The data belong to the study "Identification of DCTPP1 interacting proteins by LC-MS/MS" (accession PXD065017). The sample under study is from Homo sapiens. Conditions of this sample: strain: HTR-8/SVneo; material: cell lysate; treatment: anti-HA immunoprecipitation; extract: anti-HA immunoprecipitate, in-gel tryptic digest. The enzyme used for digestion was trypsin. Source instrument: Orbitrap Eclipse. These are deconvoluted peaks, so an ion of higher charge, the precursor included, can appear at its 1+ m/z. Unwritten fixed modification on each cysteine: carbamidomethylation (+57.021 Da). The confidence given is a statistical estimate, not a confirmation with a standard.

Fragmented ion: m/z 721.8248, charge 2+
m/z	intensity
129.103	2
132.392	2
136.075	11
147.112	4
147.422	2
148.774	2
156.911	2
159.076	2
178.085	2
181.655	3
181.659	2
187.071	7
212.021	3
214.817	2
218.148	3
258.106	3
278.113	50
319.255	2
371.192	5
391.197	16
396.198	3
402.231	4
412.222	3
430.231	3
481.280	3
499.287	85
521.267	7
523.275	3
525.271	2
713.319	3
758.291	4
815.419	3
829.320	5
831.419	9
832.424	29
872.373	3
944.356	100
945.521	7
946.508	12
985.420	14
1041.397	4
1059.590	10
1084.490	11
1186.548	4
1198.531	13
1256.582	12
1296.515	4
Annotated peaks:
129.10: y1-H2O
147.11: y1
159.08: a2
187.07: b2
218.15: y2
258.11: b3
402.23: y4
481.28: y5-H2O
499.29: y5
713.32: parent-NH3^2
829.32: b8
944.36: b9
985.42: y9
1041.40: b10
1084.49: y10
1256.58: y12
1296.52: b13
Match: GEATVSFDDPPSAK with a sodium ion in place of a proton (+21.982 Da) (unlocalised) [90%]
Neutral mass: 1441.635 Da